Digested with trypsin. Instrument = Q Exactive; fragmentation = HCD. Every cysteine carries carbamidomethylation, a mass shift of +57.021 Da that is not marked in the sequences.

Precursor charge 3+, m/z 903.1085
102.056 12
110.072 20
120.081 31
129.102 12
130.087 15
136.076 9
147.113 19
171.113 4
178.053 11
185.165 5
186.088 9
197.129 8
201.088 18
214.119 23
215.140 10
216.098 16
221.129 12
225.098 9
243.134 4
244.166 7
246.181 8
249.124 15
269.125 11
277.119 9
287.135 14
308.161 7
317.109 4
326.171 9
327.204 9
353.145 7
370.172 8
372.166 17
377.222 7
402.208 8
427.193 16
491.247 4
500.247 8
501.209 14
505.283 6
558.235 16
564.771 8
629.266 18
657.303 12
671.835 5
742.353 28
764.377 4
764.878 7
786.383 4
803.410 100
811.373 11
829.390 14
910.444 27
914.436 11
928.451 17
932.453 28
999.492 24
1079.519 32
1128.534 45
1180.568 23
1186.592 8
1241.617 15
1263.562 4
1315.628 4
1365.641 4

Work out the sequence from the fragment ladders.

Charge 3+ and m/z 903.1085 put the neutral mass of the precursor at 2706.304 Da.

y series, read from the C-terminus, starting from water plus a proton (19.018):
y1 147.113: +128.095 = K
y2 246.181: +99.068 = V
y3 377.222: +131.041 = M
y4 505.283: +128.061 = Q
y? 803.410: +298.127 = a gap, not read here
y? 932.453: +129.043 = E
y? 1079.519: +147.066 = F
y? 1180.568: +101.049 = T
y? 1365.641: +185.073 = a gap, perhaps A + N, or G + Q
From the last y ion to the intact peptide (MH+): 1341.67 = a gap, not read here

b ladder as read from the N-terminus, with a proton (1.007) as the base:
b? 372.166: +371.159 = a gap, not read here
b? 501.209: +129.043 = E
b? 629.266: +128.057 = Q
b? 742.353: +113.087 = L/I
b? 829.390: +87.037 = S
b? 928.451: +99.061 = V
b? 999.492: +71.041 = A
b? 1128.534: +129.042 = E
b? 1241.617: +113.083 = L/I

From b 1241.617, y 1365.641 and the neutral mass: 101.06 = T

Reading, N- to C-terminus: [gap 371.159]EQLSVAELT[gap 185.073]TFE[gap 298.127]QMVK (unresolved stretches are given as masses). Leu and Ile weigh the same, so both are written L.

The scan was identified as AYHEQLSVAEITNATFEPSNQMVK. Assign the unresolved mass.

371.159 Da is AYH, whose residues add up to 371.159.
185.073 Da is NA, whose residues add up to 185.080.
298.127 Da is PSN, whose residues add up to 298.128.
Total: 2706.296 Da calculated, 2706.304 Da from the precursor.

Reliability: almost certain
Annotation:
* 147.113 = y1
* 246.181 = y2
* 377.222 = y3
* 505.283 = y4
* 803.410 = y7
* 402.208 = y7^2
* 932.453 = y8
* 1079.519 = y9
* 1180.568 = y10
* 1365.641 = y12
* 372.166 = b3
* 501.209 = b4
* 629.266 = b5
* 742.353 = b6
* 829.390 = b7
* 928.451 = b8
* 999.492 = b9
* 500.247 = b9^2
* 1128.534 = b10
* 564.771 = b10^2
* 1241.617 = b11
* 671.835 = b12^2
* 764.377 = b14^2
* 129.102 = y1-H2O
* 130.087 = y1-NH3
* 786.383 = y7-NH3
* 914.436 = y8-H2O
* 811.373 = b7-H2O
* 910.444 = b8-H2O
* 491.247 = b9-H2O^2
* 171.113 = internal VA
* 186.088 = internal NA
* 197.129 = internal IT-H2O
* 201.088 = internal AE
* 215.140 = internal IT
* 216.098 = internal TN
* 221.129 = internal TF-CO
* 243.134 = internal EI
* 249.124 = internal TF
* 269.125 = internal TNA-H2O
* 277.119 = internal FE
* 287.135 = internal TNA
* 427.193 = internal PSNQ
* 558.235 = internal YHEQ
* 657.303 = internal PSNQMV
* 102.056 = Imm-E
* 110.072 = Imm-H
* 120.081 = Imm-F
* 136.076 = Imm-Y